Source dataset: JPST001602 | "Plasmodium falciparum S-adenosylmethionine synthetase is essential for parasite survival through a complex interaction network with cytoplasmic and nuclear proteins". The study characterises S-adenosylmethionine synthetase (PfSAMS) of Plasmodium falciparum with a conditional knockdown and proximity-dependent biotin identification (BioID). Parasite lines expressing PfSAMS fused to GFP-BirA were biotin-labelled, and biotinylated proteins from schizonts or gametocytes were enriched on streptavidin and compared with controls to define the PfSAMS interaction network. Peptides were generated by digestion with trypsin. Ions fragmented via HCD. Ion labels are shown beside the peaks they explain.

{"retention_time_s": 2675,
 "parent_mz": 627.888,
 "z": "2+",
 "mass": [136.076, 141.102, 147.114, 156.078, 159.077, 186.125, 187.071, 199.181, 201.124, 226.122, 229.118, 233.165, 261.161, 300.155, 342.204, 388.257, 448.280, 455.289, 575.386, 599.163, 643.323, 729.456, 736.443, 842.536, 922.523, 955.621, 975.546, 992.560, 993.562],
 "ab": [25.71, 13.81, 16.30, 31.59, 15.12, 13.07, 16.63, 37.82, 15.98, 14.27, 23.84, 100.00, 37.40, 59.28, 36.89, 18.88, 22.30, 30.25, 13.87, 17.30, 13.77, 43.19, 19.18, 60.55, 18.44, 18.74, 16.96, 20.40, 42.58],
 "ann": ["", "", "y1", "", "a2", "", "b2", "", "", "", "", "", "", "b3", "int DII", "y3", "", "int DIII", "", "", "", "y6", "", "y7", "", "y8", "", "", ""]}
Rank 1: ADIIIDILLQK
Match probability: 99%
Formula: C58H103N13O17
Matched intensity: 39%
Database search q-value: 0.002
Order not shown by the fragments: A1-D2, D6-L8, L9-Q10